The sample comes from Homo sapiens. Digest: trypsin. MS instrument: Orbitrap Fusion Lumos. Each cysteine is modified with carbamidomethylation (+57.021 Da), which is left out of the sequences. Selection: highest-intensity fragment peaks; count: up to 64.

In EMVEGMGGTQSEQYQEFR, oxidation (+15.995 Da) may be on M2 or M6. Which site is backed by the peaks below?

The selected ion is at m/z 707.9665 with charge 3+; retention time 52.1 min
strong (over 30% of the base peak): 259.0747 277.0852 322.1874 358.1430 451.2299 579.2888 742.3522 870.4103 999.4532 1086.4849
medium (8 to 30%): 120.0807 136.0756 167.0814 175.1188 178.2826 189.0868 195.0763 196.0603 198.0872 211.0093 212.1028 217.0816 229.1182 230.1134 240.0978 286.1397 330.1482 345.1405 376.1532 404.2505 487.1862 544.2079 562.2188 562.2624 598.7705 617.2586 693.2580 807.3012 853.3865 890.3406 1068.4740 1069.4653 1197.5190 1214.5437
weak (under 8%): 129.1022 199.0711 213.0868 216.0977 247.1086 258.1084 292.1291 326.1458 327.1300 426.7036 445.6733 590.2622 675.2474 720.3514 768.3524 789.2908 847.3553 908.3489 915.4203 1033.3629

Site = M2; peptide = EM[+15.9949]VEGMGGTQSEQYQEFR. A modification at M2 accounts for b2 at 277.0852, b3 at 376.1532 and b5 at 562.2188, whereas one at M6 does not.

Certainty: 99%
Peaks accounted for: y8 1086.4849 | y5 742.3522 | y6 870.4103 | b2-H2O 259.0747 | y4 579.2888 | y2 322.1874 | b3-H2O 358.1430 | y3 451.2299 | y7 999.4532 | b2 277.0852 | y1 175.1188 | b5-H2O 544.2079 | int QS-H2O 198.0872 | y6-NH3 853.3865 | immonium Y 136.0756 | int VEG 286.1397 | b6 693.2580 | y8-NH3 1069.4653 | b3 376.1532 | y9 1214.5437 | y9-NH3 1197.5190 | int SE 217.0816 | immonium F 120.0807 | y4-NH3 562.2624 | b5 562.2188 | b4-H2O 487.1862 | int VE 229.1182 | b8 807.3012 | b9-H2O 890.3406 | y9-H2O++ 598.7705 | y8-H2O 1068.4740 | int QSE 345.1405 | int TQ 230.1134 | int EQ-H2O 240.0978 | int SE-CO 189.0868 | int TQ-H2O 212.1028 | b9 908.3489 | b2-CH4SO 213.0868 | int QY 292.1291 | int QSE-H2O 327.1300 | y6-H2O++ 426.7036 | b6-H2O 675.2474 | b8-H2O 789.2908 | int QS 216.0977 | int EQ 258.1084 | int SE-H2O 199.0711